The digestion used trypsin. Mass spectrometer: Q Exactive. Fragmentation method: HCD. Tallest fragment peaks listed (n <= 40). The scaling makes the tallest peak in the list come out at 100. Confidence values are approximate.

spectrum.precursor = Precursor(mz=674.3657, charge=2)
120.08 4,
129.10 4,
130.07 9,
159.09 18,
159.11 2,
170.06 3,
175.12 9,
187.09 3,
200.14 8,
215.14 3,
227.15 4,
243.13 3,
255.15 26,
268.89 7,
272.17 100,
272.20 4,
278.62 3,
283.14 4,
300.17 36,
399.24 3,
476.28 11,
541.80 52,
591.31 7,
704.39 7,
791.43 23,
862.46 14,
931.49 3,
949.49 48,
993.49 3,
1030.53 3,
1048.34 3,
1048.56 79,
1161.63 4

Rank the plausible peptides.
WIVSASLDSTIR [confident]

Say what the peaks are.
175.12 (y1), 476.28 (y4), 591.31 (y5), 704.39 (y6), 791.43 (y7), 862.46 (y8), 949.49 (y9), 1048.56 (y10), 1161.63 (y11), 300.17 (b2), 399.24 (b3), 931.49 (y9-H2O), 272.17 (a2), 215.14 (int(TI)), 159.09 (imm. W)

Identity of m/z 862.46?
The m/z 862.46 peak is y8, meaning the last 8 residues (ASLDSTIR), charge 1+.

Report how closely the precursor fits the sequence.
Since the calculated m/z is 674.3670, the error works out to -1.9 ppm.

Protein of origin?
U3 small nucleolar RNA-associated protein 21 (UTP21, Q06078), residues 599 to 610.

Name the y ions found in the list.
y1, y4, y5, y6, y7, y8, y9, y10 and y11.